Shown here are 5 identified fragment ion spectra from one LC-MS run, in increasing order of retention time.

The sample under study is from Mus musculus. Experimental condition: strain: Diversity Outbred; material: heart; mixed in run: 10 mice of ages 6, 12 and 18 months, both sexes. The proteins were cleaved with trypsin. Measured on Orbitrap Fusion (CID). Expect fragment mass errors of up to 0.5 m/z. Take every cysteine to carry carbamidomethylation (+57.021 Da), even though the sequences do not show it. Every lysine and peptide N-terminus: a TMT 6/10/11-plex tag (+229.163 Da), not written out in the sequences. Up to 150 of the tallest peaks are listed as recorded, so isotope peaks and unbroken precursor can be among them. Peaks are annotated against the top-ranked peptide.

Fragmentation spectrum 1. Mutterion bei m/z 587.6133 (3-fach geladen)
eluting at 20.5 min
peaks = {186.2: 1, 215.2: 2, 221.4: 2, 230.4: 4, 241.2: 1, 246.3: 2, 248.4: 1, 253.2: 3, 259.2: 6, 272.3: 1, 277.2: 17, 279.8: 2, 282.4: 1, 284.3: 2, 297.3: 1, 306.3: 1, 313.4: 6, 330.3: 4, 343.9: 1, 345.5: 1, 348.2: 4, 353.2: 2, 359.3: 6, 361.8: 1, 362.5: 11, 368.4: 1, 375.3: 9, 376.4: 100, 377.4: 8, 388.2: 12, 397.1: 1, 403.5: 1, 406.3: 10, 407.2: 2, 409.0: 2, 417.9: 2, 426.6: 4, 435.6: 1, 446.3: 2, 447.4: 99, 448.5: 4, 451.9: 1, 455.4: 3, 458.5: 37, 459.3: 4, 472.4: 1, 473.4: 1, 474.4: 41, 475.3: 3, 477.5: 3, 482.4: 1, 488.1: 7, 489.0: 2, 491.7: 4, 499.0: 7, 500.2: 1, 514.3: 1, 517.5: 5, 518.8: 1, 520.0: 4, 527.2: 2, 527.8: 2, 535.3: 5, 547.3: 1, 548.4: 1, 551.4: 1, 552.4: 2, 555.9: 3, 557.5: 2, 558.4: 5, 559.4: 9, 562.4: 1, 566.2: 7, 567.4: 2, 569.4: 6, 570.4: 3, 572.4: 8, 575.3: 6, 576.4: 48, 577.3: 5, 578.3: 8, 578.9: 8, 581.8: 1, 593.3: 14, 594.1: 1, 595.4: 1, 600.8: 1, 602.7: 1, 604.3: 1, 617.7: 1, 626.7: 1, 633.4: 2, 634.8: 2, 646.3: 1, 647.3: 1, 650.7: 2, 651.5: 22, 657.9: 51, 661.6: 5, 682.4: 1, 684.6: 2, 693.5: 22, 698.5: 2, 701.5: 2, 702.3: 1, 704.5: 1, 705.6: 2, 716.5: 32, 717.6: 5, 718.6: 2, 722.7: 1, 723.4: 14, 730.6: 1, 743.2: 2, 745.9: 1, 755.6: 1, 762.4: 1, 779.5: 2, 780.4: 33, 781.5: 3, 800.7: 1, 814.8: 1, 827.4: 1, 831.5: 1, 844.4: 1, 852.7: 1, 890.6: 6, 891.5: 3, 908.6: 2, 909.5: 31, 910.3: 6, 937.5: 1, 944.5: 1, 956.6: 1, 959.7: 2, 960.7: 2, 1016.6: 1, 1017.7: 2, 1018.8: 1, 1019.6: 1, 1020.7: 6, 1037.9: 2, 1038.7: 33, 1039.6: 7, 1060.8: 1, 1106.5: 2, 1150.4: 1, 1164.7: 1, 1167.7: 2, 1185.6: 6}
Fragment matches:
ion	m/z
y1	376.4
y2	447.4
y3	576.4
y4	723.4
y4++	362.5
y7++	555.9
b3	651.5
b4	780.4
b5	909.5
b5++	455.4
b6	1038.7
b7	1185.6
b7++	593.3
b8++	657.9
b9++	693.5
y3-H2O	558.4
y3-NH3	559.4
b3-H2O	633.4
y1 13C	377.4
y2 13C	448.5
y3 13C	577.3
b4 13C	781.5
b6 13C	1039.6
Peptide: EQ[Deamidated]YEEEM[Oxidation]EAK (0.98)
Modifications: deamidation on Q2 and oxidation on M7 | Elemental formula: C69[13C]8H119N13[15N]2O29S | Calculated monoisotopic mass: 1759.8228 Da | Cleavages seen: 7 of 9 | Order not fixed by the main ion series: E1-Y3

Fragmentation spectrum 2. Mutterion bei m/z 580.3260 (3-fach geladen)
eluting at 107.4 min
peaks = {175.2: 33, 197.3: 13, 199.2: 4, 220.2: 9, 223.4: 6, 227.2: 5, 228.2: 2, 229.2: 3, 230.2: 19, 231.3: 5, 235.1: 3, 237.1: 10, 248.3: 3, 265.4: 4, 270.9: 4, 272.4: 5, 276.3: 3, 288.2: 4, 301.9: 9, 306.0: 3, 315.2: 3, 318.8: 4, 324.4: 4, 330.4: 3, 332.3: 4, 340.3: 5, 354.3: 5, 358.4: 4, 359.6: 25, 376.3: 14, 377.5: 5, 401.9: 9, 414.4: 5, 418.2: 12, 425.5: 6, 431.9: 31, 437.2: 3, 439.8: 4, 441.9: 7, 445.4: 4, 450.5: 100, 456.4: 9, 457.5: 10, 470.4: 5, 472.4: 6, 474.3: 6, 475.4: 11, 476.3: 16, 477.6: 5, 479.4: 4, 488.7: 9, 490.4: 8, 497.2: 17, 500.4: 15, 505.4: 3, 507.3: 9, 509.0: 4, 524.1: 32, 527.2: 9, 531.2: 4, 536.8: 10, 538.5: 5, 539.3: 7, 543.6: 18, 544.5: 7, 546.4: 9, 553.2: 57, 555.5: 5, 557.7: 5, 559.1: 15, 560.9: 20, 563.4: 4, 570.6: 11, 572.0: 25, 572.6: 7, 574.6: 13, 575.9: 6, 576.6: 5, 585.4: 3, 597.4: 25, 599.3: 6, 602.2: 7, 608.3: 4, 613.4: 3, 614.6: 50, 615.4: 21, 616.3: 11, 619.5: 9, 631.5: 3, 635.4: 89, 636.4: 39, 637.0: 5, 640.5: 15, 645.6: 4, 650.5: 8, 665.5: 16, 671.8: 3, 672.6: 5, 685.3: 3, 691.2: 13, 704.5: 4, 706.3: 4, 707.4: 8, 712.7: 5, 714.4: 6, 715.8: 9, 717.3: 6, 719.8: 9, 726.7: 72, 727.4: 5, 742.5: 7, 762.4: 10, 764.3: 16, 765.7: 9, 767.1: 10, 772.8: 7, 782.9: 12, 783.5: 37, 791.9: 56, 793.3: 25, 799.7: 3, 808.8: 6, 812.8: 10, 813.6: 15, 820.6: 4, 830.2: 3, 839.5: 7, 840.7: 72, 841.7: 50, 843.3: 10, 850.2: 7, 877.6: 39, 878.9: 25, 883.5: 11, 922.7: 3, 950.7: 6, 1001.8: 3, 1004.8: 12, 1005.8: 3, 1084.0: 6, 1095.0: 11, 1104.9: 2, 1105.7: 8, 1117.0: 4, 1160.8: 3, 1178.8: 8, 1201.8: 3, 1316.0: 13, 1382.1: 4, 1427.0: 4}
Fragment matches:
ion	m/z
y1	175.2
y2	288.2
y3	425.5
y4	538.5
y5	635.4
y7	877.6
y9+++	376.3
y12++	691.2
b2	472.4
b3	543.6
b4	614.6
b6++	431.9
b7++	488.7
b8++	553.2
b9	1201.8
b11++	726.7
prec-H2O+++	574.6
b3 13C	544.5
b4 13C	615.4
y5 13C	636.4
Peptide: EIAAPELEPLHLR plus a sodium ion in place of a proton (+21.982 Da), site not determined (0.90)

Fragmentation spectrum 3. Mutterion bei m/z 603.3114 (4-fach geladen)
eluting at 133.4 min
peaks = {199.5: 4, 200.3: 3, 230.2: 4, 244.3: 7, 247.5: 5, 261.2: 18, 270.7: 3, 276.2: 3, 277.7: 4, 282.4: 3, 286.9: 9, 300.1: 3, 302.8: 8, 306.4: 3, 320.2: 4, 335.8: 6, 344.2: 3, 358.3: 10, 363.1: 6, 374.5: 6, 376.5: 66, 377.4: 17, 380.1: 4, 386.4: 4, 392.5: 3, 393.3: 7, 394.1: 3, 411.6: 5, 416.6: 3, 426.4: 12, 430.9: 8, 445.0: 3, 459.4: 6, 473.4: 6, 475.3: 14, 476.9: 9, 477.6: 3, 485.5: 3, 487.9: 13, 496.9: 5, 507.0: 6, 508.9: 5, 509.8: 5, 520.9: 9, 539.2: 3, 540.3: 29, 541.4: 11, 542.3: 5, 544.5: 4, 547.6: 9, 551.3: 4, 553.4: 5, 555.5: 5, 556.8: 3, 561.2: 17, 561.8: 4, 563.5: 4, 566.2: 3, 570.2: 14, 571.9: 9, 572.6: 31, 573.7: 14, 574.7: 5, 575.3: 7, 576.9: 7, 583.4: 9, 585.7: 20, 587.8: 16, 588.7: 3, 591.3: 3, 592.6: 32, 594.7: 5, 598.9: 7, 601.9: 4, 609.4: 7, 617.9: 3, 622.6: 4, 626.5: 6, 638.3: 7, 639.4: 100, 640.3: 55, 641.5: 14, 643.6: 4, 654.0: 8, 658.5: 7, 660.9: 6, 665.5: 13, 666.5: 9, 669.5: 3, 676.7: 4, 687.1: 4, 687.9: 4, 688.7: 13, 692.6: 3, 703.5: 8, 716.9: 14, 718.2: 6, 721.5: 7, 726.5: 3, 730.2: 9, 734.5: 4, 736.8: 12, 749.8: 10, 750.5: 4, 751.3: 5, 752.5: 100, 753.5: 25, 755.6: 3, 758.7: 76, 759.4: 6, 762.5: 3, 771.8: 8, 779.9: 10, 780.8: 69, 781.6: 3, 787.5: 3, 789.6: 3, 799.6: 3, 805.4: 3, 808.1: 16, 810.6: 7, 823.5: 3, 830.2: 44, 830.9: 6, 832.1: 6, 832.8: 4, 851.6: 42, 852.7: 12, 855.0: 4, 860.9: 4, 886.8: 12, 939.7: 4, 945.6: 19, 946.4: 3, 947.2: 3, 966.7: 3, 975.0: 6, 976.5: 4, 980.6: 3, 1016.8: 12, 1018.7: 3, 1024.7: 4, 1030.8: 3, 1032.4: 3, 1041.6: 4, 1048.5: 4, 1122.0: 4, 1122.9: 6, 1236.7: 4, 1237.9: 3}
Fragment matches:
ion	m/z
y1	376.5
y3	640.3
y9++	688.7
y11++	780.8
y12++	830.2
y13++	886.8
b1	393.3
b2	540.3
b3	639.4
b4	752.5
b5	851.6
y1-H2O	358.3
b4-H2O	734.5
y1 13C	377.4
b2 13C	541.4
b4 13C	753.5
b5 13C	852.7
Peptide: YM[Oxidation]VLVPSQLYTETPEK, carrying a calcium ion in place of two protons (+37.947 Da) at an undetermined site (0.90)

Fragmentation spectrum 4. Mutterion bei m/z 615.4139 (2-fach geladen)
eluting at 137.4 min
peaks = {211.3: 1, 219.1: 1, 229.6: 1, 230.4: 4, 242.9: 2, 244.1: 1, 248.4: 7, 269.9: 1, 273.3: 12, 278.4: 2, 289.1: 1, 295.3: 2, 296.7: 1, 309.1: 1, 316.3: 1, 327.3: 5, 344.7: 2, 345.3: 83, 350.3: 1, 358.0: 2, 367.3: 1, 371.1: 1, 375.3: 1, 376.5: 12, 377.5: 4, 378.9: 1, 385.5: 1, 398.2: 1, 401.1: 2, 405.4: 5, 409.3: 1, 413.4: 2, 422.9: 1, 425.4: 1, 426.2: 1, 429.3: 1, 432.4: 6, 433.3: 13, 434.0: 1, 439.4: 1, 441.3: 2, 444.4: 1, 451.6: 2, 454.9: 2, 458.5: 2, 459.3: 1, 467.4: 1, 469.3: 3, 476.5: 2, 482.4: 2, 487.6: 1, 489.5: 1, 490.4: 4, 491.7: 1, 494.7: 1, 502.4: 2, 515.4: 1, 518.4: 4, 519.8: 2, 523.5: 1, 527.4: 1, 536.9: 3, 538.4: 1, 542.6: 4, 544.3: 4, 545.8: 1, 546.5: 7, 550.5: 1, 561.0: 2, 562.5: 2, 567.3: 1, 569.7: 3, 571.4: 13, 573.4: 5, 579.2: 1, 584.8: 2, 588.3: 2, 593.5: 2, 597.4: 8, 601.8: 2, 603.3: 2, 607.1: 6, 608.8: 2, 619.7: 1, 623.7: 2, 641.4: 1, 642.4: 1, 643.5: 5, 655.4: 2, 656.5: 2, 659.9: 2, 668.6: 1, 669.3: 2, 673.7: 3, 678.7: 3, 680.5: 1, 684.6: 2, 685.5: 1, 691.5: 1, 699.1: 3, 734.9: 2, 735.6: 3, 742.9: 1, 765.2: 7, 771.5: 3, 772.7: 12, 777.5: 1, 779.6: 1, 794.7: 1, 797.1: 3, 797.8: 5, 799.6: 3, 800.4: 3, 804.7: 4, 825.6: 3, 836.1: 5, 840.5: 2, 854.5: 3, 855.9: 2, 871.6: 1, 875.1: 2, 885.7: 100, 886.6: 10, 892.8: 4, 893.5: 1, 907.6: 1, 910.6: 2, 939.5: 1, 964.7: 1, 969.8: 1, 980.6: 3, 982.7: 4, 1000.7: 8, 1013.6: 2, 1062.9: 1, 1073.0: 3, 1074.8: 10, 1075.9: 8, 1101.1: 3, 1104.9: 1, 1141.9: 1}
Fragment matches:
ion	m/z
y1	376.5
y2	433.3
y3	546.5
y5	772.7
y6	885.7
b1	345.3
b2	458.5
b3	571.4
b5	797.8
b2-NH3	441.3
y1 13C	377.5
y6 13C	886.6
Peptide: N[Deamidated]LLLLGK (0.95)
Modifications: deamidation on N1 | Elemental formula: C52[13C]8H106N10[15N]2O14 | Calculated monoisotopic mass: 1228.8161 Da | Cleavages seen: 6 of 6 | Order not fixed by the main ion series: none

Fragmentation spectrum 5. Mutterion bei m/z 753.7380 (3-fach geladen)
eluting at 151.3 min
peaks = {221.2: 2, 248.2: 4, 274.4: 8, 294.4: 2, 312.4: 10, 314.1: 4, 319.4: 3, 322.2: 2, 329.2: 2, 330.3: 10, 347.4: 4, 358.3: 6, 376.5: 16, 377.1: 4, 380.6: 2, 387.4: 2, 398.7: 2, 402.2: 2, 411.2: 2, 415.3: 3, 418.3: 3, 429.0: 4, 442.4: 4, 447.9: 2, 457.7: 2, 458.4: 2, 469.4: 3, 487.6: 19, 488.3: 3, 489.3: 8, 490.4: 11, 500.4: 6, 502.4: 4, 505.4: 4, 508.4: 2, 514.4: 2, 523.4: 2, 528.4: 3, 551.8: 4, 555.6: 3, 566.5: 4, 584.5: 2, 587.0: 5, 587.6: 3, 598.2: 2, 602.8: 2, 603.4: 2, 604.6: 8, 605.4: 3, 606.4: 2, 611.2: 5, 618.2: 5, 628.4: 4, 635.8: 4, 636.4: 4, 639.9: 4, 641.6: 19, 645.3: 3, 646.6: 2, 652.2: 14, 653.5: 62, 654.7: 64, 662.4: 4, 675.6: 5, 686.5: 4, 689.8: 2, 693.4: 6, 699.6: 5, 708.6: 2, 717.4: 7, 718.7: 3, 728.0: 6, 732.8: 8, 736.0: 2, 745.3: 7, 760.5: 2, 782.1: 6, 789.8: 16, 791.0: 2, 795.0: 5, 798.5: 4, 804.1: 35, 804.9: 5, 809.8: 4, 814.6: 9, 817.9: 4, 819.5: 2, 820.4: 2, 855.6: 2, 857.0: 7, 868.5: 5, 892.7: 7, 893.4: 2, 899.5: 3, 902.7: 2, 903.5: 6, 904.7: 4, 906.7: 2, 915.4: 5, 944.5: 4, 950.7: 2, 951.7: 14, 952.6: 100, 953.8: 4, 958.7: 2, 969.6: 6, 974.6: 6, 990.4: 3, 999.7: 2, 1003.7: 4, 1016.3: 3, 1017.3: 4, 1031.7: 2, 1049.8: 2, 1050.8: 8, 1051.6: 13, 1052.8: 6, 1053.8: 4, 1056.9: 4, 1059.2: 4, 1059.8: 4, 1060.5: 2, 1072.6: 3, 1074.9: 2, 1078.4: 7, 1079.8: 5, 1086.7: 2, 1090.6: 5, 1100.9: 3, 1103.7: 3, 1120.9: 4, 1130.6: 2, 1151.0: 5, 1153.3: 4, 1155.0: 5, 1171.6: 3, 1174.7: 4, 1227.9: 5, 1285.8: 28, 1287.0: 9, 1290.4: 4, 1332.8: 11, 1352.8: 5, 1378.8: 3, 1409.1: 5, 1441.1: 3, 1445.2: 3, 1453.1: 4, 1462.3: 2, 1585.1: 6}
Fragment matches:
ion	m/z
y1	376.5
y2	490.4
y3	653.5
y6	974.6
y9++	654.7
y15++	951.7
b1	358.3
b2	415.3
b3	528.4
b4	641.6
b7	952.6
b10	1285.8
b13++	804.1
y7-NH3	1072.6
a1	330.3
a2	387.4
a3	500.4
b7 13C	953.8
b10 13C	1287.0
Peptide: QGLLPLTFADPSDYNK and a sodium ion in place of a proton (+21.982 Da), position not fixed by the fragments (0.90)